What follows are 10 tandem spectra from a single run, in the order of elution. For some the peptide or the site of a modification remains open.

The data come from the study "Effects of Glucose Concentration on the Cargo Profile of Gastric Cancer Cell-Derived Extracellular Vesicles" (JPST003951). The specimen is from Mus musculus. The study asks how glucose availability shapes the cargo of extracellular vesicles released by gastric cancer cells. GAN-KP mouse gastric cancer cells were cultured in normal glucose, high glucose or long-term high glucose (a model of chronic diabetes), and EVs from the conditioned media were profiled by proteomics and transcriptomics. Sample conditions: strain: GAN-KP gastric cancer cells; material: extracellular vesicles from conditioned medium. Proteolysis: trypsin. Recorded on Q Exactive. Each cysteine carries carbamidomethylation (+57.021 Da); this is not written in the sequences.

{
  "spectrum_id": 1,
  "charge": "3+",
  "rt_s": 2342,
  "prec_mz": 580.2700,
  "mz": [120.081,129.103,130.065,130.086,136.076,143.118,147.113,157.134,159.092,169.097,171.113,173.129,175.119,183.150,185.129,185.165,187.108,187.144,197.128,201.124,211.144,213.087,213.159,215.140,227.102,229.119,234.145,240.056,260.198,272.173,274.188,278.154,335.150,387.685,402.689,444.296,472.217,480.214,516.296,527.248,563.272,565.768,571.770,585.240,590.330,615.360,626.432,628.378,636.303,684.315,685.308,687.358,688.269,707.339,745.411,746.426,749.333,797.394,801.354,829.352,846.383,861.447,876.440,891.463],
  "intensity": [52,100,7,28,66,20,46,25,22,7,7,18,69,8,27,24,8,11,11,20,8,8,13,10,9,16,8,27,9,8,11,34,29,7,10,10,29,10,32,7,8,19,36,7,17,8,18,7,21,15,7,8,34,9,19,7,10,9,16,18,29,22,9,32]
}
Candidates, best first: not identified

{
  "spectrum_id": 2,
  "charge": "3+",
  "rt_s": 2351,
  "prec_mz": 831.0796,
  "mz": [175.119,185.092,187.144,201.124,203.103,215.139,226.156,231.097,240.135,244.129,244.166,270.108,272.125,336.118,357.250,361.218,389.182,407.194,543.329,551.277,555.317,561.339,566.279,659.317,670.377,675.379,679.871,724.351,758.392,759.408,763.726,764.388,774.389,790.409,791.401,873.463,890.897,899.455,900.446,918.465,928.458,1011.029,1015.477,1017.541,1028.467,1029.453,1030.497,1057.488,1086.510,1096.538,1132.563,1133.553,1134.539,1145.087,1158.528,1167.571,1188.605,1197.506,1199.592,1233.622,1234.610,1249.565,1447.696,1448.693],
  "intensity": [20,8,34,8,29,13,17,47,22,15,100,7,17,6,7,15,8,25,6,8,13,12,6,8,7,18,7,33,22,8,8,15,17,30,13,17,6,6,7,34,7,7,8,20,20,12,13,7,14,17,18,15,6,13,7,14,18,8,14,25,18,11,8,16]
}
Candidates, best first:
1) MAPGDVEHRNPVSEVVCATGPLR [0.90]
Mods: only the fixed ones
Explained intensity: 11%
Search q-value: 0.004
Residues the ladder does not order: M1-A2, G4-V12, S13-V15, C17-A18, T19-L22
Annotation:
175.119: y1
1188.605: y11
873.463: y8
1096.538: y20++
774.389: y7
1145.087: y21++
543.329: y5
Apparently also in the isolation window: TEIDKPSQMQVTDVQDNSISVR (3+, m/z 830.74): b2 231.097, y3 361.218, y5 561.339, y6 675.379, y7 790.409, y8 918.465, y10 1132.563

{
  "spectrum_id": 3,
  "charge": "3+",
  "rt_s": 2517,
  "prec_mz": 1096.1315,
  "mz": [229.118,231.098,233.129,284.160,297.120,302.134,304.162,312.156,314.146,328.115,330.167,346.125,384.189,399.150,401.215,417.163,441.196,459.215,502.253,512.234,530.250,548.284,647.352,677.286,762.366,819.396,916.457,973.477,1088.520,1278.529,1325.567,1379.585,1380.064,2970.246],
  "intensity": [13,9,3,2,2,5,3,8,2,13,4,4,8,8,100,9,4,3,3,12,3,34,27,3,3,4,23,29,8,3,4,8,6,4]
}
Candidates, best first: no reliable match

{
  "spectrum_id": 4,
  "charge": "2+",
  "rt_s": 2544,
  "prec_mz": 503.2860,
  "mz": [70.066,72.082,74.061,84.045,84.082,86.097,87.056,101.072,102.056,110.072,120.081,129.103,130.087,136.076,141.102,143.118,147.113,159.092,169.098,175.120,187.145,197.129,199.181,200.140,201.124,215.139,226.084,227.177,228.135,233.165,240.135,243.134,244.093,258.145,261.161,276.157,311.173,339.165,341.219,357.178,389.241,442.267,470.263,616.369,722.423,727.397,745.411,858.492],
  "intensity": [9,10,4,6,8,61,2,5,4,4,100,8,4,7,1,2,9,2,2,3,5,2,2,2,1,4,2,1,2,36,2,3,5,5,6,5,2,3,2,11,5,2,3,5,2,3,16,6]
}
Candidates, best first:
1) FLENLLEK [0.90]
Mods: none
Explained intensity: 84%
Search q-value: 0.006
Residues the ladder does not order: N4-L5
Annotation:
120.081: imm F
86.097: imm L/I
233.165: a2
745.411: y6
357.178: LEN internal
147.113: y1
129.103: y1-H2O
84.082: imm K-NH3
858.492: y7
84.045: imm E-H2O
261.161: b2
276.157: y2
258.145: y2-H2O
244.093: EN internal
389.241: y3
616.369: y5
130.087: y1-NH3
102.056: imm E
215.139: LE-CO internal
339.165: LEN-H2O internal
243.134: LE internal
727.397: y6-H2O
470.263: LENL internal
228.135: NL internal
199.181: LL-CO internal
200.140: NL-CO internal
87.056: imm N
226.084: EN-H2O internal
341.219: NLL internal
227.177: LL internal

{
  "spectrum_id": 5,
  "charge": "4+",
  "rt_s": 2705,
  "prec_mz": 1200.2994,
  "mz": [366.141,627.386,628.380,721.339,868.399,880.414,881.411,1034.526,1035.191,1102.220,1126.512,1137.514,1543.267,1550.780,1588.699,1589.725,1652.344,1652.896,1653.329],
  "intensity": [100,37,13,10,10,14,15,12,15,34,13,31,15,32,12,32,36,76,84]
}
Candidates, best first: no confident match

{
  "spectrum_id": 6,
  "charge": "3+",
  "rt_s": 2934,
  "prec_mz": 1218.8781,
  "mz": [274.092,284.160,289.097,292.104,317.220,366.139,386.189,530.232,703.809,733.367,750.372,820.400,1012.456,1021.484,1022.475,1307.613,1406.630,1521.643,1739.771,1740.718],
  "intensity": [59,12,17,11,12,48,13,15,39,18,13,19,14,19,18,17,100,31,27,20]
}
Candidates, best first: no peptide assigned

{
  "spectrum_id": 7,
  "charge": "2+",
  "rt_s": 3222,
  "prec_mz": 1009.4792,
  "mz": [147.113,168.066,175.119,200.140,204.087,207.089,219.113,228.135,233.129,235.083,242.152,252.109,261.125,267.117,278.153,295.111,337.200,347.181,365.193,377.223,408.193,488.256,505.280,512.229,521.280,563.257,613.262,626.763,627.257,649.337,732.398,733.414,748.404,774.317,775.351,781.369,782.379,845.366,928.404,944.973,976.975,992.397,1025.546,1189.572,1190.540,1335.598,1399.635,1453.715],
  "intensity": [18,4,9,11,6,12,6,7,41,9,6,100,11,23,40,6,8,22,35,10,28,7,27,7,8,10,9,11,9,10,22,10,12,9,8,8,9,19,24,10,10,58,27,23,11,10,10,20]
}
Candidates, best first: unknown

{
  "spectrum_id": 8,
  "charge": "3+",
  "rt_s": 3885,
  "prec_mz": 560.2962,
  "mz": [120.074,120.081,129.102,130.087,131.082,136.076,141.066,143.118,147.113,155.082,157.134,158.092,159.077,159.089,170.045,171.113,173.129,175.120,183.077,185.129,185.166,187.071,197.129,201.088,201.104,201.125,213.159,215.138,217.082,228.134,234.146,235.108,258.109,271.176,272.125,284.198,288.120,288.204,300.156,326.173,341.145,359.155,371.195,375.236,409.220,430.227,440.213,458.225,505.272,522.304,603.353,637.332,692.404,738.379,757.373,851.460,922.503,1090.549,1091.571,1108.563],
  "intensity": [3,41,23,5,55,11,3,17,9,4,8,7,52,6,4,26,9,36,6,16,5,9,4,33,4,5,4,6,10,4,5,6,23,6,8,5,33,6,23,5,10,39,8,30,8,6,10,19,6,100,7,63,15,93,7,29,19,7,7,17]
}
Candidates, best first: unknown

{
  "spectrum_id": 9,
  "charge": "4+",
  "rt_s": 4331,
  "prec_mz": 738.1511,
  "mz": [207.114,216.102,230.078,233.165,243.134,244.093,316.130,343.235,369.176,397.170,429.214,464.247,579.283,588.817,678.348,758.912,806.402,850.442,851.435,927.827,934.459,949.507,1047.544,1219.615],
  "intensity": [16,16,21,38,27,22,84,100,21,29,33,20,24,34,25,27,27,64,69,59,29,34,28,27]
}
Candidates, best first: none found

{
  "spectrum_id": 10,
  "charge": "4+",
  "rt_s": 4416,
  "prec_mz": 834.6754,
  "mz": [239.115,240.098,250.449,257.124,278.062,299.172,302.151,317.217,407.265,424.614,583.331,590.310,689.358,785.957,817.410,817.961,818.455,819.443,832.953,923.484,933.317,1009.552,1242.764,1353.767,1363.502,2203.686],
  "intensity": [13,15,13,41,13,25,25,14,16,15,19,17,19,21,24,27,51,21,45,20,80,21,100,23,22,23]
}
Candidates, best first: no reliable match